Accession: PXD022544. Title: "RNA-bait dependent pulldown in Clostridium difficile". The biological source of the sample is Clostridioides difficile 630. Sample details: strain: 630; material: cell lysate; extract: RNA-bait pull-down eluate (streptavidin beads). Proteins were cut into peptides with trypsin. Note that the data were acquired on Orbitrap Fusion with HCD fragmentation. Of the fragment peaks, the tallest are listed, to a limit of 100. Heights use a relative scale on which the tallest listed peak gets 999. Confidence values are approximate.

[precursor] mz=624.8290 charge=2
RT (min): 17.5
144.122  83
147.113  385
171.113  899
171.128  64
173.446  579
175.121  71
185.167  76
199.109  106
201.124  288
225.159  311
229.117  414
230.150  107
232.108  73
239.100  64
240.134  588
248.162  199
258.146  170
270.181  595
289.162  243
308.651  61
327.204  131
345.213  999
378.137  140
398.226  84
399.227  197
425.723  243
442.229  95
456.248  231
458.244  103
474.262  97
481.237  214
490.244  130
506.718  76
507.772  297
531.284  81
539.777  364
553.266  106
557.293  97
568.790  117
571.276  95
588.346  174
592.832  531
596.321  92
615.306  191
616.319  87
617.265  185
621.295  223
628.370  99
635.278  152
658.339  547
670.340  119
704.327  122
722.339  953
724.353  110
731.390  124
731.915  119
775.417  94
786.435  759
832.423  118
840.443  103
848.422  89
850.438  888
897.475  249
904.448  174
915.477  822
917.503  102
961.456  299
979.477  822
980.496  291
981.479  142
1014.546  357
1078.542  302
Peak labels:
y3: 345.213
y6: 722.339
b2: 171.113
y7: 850.438
y8-CH4SO: 915.477
y8: 979.477
y7-CH4SO: 786.435
b3: 270.181
int(EK-H2O): 240.134
y6-CH4SO: 658.339
prec-CH4SO++: 592.832
int(VE): 229.117
y1: 147.113
y9++: 539.777
y9-CH4SO: 1014.546
y9: 1078.542
y8-H2O: 961.456
int(VE-CO): 201.124
y7++: 425.723
y4-H2O: 456.248
y5: 621.295
y8-H2O++: 481.237
y2: 248.162
b4: 399.227
b8: 904.448
int(EK): 258.146
int(TM[+15.9949]E): 378.137
y3-H2O: 327.204
y8++: 490.244
y6-H2O: 704.327
y7-H2O: 832.423
y2-H2O: 230.150
int(PT): 199.109
y8-CH4SO++: 458.244
b6: 628.370
y4: 474.262
y5-CH4SO: 557.293
b7: 775.417
y10++: 596.321
prec-NH3++: 616.319
Sequence: GLVEKTM[+15.9949]EPTK 0.99
Modified residues: oxidation on M7
Molecular formula: C53H93N13O19S
Theoretical neutral mass: 1247.6431 Da
Error: +0.2 ppm
Intensity explained: 75%
Bond coverage: 10 of 10
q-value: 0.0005
Order not fixed by the main ion series: none